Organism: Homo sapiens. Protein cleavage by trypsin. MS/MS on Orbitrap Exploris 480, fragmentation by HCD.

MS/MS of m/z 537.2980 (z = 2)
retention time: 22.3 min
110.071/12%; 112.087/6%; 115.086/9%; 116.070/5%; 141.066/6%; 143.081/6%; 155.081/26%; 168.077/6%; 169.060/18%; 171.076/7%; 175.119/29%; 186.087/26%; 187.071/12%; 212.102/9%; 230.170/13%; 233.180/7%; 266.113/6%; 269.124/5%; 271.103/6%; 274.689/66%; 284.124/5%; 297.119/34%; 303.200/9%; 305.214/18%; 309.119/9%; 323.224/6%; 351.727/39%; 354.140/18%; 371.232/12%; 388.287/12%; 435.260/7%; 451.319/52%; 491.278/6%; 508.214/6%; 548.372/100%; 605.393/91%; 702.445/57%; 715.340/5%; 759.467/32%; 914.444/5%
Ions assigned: 451.32 [y1 +K[TMTpro]], 548.37 [y2 +P], 605.39 [y3 +G], 702.45 [y4 +P], 351.73 [y4^2+], 759.47 [y5 +G], 187.07 [b2 +EG], 169.06 [b2-H2O], 297.12 [b3-H2O], 354.14 [b4-H2O], 508.21 [b6-H2O], 155.08 [internal GP], 186.09 [internal GQ], 212.10 [internal GPG], 305.21 [cleaved tag]
Candidate peptides:
1. EGQGPGPK[TMTpro] | confident
Formula: C40[13C]7H77N11[15N]2O15 | Calculated monoisotopic mass: 1072.5838 Da | Mass error: -2.2 ppm | Bonds covered: 6 of 7 | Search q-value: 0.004 | Protein's organism: Homo sapiens | Neutral mass: 1072.581 Da